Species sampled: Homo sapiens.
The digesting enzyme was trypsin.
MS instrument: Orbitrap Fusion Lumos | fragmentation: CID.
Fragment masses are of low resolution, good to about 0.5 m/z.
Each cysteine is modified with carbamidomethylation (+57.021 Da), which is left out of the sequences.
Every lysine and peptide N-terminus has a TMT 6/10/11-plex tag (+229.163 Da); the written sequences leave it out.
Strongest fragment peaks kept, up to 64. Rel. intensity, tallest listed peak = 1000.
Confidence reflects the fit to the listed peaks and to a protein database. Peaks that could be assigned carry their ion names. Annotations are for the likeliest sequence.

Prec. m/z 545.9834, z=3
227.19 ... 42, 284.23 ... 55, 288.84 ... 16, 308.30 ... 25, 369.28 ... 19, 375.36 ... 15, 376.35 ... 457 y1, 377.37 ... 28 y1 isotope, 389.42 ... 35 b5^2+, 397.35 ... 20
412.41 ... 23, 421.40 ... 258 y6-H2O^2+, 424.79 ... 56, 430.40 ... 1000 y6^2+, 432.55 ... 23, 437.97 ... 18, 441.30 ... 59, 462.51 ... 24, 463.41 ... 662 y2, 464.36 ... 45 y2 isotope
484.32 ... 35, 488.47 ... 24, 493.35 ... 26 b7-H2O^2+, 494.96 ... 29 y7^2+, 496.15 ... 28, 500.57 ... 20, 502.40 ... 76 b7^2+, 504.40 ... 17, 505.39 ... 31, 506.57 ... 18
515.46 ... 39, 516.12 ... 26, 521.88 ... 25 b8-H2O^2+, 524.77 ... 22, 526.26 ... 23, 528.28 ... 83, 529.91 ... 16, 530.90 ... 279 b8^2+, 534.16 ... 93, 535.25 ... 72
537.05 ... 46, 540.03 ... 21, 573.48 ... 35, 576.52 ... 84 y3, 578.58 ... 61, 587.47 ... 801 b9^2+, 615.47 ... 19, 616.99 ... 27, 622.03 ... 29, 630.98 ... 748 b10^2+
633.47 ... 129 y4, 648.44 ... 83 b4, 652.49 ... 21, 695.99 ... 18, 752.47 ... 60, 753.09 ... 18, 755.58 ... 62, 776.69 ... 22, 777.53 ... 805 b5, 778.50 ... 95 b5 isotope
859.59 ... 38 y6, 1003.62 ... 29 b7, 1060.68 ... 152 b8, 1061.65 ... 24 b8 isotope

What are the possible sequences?
1. SAFLEPEGLSK [0.99]

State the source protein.
Germinal-center associated nuclear protein (MCM3AP, O60318), residues 937 to 947.